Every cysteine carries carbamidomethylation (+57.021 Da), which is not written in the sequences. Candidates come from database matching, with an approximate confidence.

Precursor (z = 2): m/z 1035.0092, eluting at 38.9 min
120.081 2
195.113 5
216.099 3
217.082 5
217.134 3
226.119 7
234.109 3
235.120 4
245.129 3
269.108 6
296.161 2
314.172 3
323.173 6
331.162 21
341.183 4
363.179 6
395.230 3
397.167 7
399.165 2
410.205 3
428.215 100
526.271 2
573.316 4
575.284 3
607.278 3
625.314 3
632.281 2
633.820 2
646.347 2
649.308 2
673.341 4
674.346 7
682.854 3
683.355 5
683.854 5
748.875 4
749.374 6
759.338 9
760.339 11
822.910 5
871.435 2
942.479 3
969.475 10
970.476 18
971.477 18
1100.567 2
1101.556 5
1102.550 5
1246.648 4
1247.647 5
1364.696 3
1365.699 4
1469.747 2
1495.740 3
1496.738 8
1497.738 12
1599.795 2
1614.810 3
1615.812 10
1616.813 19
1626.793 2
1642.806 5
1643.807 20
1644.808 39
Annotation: 234.109 [y2], 331.162 [y3], 428.215 [y4], 575.284 [y5], 269.108 [b2], 397.167 [b3], 759.338 [b6], 969.475 [b8], 216.099 [y2-H2O], 217.082 [y2-NH3], 410.205 [y4-H2O], 673.341 [b12-H2O++], 296.161 [int. PPT], 323.173 [int. PPQ], 363.179 [int. HQP], 395.230 [int. PPTV], 526.271 [int. PPTVM], 573.316 [int. PHQPL], 120.081 [imm F]
Interpretation: MHQPHQPLPPTVMFPPQS
Probability correct: 90%
Mods: none
Chemical formula: C94H141N25O24S2
Bonds covered: 8 of 17
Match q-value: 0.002
Protein: Beta-casein (CSN2, P02666)
Taxon: Bos taurus
Neutral mass: 2068.004 Da

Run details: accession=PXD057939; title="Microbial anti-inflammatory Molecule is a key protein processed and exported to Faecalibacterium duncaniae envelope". Taxonomy: Faecalibacterium duncaniae. Recorded for this sample: strain: A2-165; medium: BHIS-GAC (brain heart infusion, yeast extract, glucose, acetate, cysteine); material: culture supernatant; extract: Oasis HLB solid-phase extraction, 10 kDa filtrate (peptides); time: 25 h (late stationary phase). Digestion enzyme: none used. MS2 spectra: HCD, acquired on Orbitrap Fusion Lumos.